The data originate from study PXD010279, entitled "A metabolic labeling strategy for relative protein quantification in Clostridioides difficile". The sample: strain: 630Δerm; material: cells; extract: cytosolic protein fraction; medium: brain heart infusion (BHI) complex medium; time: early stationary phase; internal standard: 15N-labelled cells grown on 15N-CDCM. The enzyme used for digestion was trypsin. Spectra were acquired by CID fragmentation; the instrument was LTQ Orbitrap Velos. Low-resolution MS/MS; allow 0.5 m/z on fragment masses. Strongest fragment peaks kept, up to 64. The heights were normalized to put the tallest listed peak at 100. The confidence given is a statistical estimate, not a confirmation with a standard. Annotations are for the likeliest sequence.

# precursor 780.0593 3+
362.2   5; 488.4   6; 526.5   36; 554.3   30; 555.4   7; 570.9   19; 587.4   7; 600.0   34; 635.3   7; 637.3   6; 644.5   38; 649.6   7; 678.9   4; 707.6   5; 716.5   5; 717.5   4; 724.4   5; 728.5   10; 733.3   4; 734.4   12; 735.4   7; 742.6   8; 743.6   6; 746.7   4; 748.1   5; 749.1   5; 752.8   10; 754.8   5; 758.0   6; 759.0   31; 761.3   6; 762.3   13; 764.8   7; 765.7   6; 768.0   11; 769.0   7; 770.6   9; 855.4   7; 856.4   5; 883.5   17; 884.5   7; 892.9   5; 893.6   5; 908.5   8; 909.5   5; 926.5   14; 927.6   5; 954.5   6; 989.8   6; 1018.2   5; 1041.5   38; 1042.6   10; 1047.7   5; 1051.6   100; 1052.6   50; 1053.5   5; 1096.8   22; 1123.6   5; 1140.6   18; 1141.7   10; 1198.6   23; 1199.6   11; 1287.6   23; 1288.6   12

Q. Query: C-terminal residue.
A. Residue: lysine (K).

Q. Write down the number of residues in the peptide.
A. Length: 21 residues.

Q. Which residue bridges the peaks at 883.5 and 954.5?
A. A difference of 71.0 is observed; it matches alanine (A), residue mass 71.0.

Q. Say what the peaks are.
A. [(637.3, "y5"), (883.5, "y7 +VF"), (954.5, "y8 +A"), (1051.6, "y9 +P"), (526.5, "y9(2+)"), (1198.6, "y10 +M[Oxidation]"), (600.0, "y10(2+)"), (649.6, "y11(2+) +V"), (892.9, "y16(2+)"), (554.3, "b5"), (855.4, "b8 +STL"), (926.5, "b9 +A"), (1041.5, "b10 +D"), (1140.6, "b11 +V"), (570.9, "b11(2+)"), (1287.6, "b12 +M[Oxidation]"), (644.5, "b12(2+)"), (728.5, "b14(2+) +PA"), (1096.8, "b20(2+)"), (724.4, "b7-H2O"), (908.5, "b9-H2O"), (635.3, "b12-H2O(2+)"), (555.4, "b5 M+1"), (884.5, "y7 M+1"), (927.6, "b9 M+1"), (1042.6, "b10 M+1"), (1052.6, "y9 M+1"), (1141.7, "b11 M+1"), (1199.6, "y10 M+1"), (1288.6, "b12 M+1")]

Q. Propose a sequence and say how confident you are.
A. TPQNISTLADVM[Oxidation]PAVFDEFVK [confident]

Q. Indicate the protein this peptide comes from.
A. Pyruvate, phosphate dikinase (ppdK, Q181Z4), residues 287 to 307.

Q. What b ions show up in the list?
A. b5, b8, b9, b10, b11, b12, b14 and b20.